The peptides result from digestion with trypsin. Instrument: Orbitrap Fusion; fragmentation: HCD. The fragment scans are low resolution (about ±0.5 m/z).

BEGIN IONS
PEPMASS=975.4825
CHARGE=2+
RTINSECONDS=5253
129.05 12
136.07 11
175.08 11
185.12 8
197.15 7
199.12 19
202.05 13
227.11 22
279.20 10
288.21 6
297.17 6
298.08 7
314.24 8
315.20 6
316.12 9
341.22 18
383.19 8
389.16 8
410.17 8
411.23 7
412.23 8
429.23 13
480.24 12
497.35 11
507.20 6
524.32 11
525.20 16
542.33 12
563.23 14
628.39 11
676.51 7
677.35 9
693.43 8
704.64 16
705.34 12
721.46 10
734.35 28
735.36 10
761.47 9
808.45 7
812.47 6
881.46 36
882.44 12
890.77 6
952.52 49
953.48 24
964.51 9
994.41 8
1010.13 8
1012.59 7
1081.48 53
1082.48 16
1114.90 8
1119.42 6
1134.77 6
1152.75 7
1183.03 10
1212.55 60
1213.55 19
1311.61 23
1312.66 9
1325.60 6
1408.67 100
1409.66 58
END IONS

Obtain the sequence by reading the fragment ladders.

Converting the precursor at m/z 975.4825 (2+) to neutral mass gives 1948.950 Da.

For the y series, read from the C-terminus and start from water plus a proton (19.018):
y1 175.08: +156.06 = R
y2 288.21: +113.13 = L/I
y3 389.16: +100.95 = T
y5 563.23: +174.07 = a gap, perhaps A + C, or S + S
y6 677.35: +114.12 = N
y7 734.35: +57.00 = G
y8 881.46: +147.11 = F
y9 952.52: +71.06 = A
y10 1081.48: +128.96 = E
y11 1212.55: +131.07 = M
y12 1311.61: +99.06 = V
y13 1408.67: +97.06 = P
Spacing between the final y ion and MH+: 541.29 = a gap (residues unknown)

b ladder, read from the N-terminal end, beginning with a proton (1.007):
b2 227.11: +226.10 = a gap, perhaps E + P, or L/I + L/I
b3 341.22: +114.11 = N
b5 542.33: +201.11 = a gap, perhaps N + S

These steps get as far as [gap 226.10]N[gap 201.11]PVMEAFGN[gap 174.07]TLR, leaving the gaps open. Mass does not tell L from I, so L stands for either.

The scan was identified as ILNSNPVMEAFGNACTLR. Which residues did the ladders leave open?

226.10 Da is IL, whose residues add up to 226.168.
201.11 Da is SN, whose residues add up to 201.075.
174.07 Da is AC, whose residues add up to 174.046.
Whole peptide: calculated 1948.950 Da, measured 1948.950.

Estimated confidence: near certain, 99%
Fragment ions:
mz,ion
175.08,y1
199.12,a2
227.11,b2
288.21,y2
341.22,b3
389.16,y3
410.17,b4-18
524.32,b5-18
525.20,b5-17
542.33,b5
563.23,y5
677.35,y6
721.46,b7-17
734.35,y7
735.36,y7 iso1
881.46,y8
882.44,y8 iso1
952.52,y9
953.48,y9 iso1
1081.48,y10
1082.48,y10 iso1
1212.55,y11
1213.55,y11 iso1
1311.61,y12
1312.66,y12 iso1
1408.67,y13
1409.66,y13 iso1